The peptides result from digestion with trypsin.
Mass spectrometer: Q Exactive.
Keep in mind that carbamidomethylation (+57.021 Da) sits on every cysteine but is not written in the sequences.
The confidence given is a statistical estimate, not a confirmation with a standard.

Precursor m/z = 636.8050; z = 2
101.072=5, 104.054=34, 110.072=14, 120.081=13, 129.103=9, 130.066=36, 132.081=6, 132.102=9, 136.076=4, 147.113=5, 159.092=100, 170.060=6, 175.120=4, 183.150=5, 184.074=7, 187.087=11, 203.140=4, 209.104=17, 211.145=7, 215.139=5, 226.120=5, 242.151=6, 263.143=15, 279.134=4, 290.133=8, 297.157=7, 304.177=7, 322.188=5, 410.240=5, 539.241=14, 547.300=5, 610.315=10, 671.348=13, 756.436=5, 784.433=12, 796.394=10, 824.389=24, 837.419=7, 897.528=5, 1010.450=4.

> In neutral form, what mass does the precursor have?
Taking the proton mass 1.00728 off the m/z and then multiplying by 2 gives 1271.595 Da.

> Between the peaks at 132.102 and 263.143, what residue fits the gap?
The step is 131.041; methionine (M) has residue mass 131.040 and matches it.

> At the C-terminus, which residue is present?
Leucine or isoleucine, written L/I.

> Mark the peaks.
159.092 (imm(W)), 104.054 (imm(M)), 824.389 (b7), 209.104 (b2), 263.143 (y2), 110.072 (imm(H)), 539.241 (b5), 796.394 (a7), 132.102 (y1), 304.177 (b3-H2O), 242.151 (int. AIG), 322.188 (b3)

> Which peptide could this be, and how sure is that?
HAIGCVWWML, probability 99%

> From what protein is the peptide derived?
Small ribosomal subunit protein uS11 (rps-0, Q01291), residues 171 to 180.

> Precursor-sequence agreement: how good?
m/z (calc) = 636.8045; error = +0.9 ppm.

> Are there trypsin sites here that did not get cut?
There are none.